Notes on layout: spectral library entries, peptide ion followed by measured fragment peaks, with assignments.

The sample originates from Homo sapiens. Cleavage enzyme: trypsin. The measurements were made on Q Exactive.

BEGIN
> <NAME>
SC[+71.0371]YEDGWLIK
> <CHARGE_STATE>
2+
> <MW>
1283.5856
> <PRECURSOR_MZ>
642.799
[60.045, 0.11] a1; [70.066, 1.00]; [72.081, 0.43]; [74.060, 0.08]; [84.081, 0.30] Imm-K-NH3; [86.097, 0.78] Imm-L/I; [101.071, 0.07]; [104.017, 0.10]; [104.053, 0.08]; [105.066, 0.33]
[110.071, 0.49]; [115.050, 0.20]; [120.081, 0.29]; [126.128, 0.08]; [129.102, 0.52] y1-H2O; [130.086, 0.30] y1-NH3; [136.076, 0.64] Imm-Y; [147.058, 0.09]; [147.113, 0.60] y1; [157.061, 0.08]
[157.097, 0.09]; [159.091, 0.09] Imm-W; [169.133, 0.48]; [173.056, 0.10]; [175.119, 0.14]; [197.128, 0.18]; [201.123, 0.11]; [217.064, 0.13]; [217.133, 0.14]; [218.150, 0.22]
[229.118, 0.12]; [234.090, 0.69] a2; [245.092, 0.09]; [245.128, 0.15]; [251.150, 0.07]; [255.170, 0.38]; [260.197, 0.11] y2; [262.085, 0.33] b2; [283.165, 0.33]; [298.175, 0.07]
[316.164, 0.09]; [320.124, 0.12]; [328.187, 0.11]; [331.233, 0.07]; [359.135, 0.08] int(DGW); [373.280, 0.09] y3; [382.234, 0.09]; [391.233, 0.21]; [511.275, 0.11]; [512.224, 0.22]
[522.207, 0.12]; [540.219, 0.55]; [625.309, 0.10]; [632.339, 0.67]; [646.397, 0.07]; [653.303, 0.20]; [731.403, 0.08] y6; [926.536, 0.23]; [954.530, 0.30]; [1025.574, 0.14]
[1039.616, 0.36]; [1067.610, 0.12]; [1110.645, 0.09]; [1284.767, 0.96]
END
Estimated probability: 0.99